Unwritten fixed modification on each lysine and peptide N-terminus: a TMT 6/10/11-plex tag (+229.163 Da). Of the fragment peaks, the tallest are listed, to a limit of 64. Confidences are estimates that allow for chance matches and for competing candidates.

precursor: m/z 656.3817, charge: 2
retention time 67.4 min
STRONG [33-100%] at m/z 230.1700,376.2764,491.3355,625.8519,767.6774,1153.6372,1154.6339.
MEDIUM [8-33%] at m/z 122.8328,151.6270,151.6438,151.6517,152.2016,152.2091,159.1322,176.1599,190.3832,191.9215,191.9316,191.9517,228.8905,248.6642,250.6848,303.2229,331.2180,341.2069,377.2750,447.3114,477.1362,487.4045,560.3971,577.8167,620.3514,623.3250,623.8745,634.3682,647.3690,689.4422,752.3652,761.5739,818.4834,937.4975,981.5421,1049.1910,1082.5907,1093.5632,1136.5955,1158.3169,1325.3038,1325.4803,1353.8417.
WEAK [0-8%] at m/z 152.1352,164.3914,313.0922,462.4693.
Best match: TYEEIAK [99%]
Molecular formula: C54[13C]8H100N10[15N]2O18 | Monoisotopic mass: 1310.7488 Da | Bonds covered: 6 of 6 | Order not fixed by the main ion series: none
Peak labels:
  230.1700 whole tag
  376.2764 y1
  752.3652 b4
  447.3114 y2
  331.2180 b1
  818.4834 y5
  981.5421 y6
  623.3250 b3
  689.4422 y4
  560.3971 y3
  303.2229 a1

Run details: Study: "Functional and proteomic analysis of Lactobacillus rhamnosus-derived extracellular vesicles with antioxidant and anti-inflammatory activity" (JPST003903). Taxonomy: Lacticaseibacillus rhamnosus. Vesicles lysed in 8 M urea, reduced with DTT, alkylated with iodoacetamide, trypsin digested, C18 desalted, TMT 6-plex labelled and pooled; nano-LC on PepMap C18 50 cm, 180 min gradient, Orbitrap Exploris 480. Sample details: strain: BS-Pro-8 (KCTC 15876BP); material: bacterial vesicles (extracellular vesicles and cell-derived vesicles, pooled); method: TMT 6-plex, nano-LC C18, Orbitrap Exploris 480; tmt channels: extracellular vesicles and cell-derived vesicles. The protease here was trypsin. The method of fragmentation was HCD.